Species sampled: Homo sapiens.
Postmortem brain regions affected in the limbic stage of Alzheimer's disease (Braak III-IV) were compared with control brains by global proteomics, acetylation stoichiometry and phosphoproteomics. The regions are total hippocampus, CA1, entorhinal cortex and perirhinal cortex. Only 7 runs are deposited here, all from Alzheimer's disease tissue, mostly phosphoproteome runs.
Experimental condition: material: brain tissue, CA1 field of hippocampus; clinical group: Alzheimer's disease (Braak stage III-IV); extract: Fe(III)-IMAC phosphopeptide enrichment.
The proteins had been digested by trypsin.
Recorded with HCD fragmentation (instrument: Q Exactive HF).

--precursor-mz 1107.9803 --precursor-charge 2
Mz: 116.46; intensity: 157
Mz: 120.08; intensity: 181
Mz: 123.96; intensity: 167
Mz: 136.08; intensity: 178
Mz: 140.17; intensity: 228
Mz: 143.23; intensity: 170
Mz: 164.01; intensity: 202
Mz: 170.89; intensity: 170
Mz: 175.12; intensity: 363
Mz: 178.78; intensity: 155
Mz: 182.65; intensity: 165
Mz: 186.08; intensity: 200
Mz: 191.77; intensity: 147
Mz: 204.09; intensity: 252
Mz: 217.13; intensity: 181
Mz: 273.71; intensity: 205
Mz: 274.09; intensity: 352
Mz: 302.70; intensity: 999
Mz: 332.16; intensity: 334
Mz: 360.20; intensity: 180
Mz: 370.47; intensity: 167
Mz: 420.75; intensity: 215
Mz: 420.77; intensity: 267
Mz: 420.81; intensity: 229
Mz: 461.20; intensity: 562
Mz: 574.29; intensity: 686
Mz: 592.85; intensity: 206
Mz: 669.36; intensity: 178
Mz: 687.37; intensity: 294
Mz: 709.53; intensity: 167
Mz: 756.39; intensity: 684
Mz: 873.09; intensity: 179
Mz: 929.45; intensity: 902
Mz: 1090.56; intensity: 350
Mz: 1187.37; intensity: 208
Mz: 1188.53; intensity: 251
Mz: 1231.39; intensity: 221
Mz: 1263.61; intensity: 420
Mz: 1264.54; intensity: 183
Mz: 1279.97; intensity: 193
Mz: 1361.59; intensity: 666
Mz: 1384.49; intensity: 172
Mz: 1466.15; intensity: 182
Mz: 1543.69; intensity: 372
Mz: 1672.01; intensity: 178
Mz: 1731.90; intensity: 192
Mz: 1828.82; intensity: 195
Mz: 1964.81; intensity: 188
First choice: SPFEIIS(ph)PPAS(ph)PPEM(ox)VGQR
Certainty: secure, 99%
Mods: phosphorylation on S7, phosphorylation on S11 and oxidation on M15 | Molecular formula: C91H145N23O35P2S | Calculated mass: 2213.9469 Da | Mass error: -0.4 ppm | Share of listed intensity explained: 46% | Backbone bonds with an ion: 9 of 18 | Protein's organism: Homo sapiens | Residues whose order the peaks leave open: S1-F3, P9-S11, P12-V16, G17-Q18
Ions assigned:
175.12  y1
360.20  y3
929.45  y8
1264.54  y11
1361.59  y12
332.16  b3
461.20  b4
574.29  b5
687.37  b6
1263.61  y12-H3PO4
1543.69  y14-H3PO4
669.36  b6-H2O
756.39  b7-H3PO4
1188.53  b11-H3PO4
120.08  F immonium